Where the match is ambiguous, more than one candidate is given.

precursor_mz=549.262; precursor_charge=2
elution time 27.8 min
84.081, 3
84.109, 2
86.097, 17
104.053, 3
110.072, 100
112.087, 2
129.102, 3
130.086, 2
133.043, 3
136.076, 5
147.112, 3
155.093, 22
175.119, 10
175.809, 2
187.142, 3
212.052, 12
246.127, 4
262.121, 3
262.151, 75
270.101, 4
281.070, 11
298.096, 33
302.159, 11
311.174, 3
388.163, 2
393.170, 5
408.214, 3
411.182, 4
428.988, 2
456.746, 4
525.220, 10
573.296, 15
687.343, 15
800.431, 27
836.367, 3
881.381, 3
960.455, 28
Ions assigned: 86.097 L/I immonium; 110.072 H immonium; 112.087 R-NH3 immonium; 133.043 C(cam) immonium; 175.119 y1; 262.151 y2; 270.101 a2; 298.096 b2; 311.174 NPV internal; 388.163 C[+57.0215]IN internal; 393.170 b3-H2O; 411.182 b3; 525.220 b4; 573.296 y5; 687.343 y6; 800.431 y7; 836.367 b7; 960.455 y8
Sequences that fit: {"HC[+57.0215]INPVDSR": 0.99}
Backbone bonds with an ion: 6 of 8

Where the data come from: The sample: organism: human gut metagenome; material: feces. The digesting enzyme was trypsin. The peptides were measured on Q Exactive HF.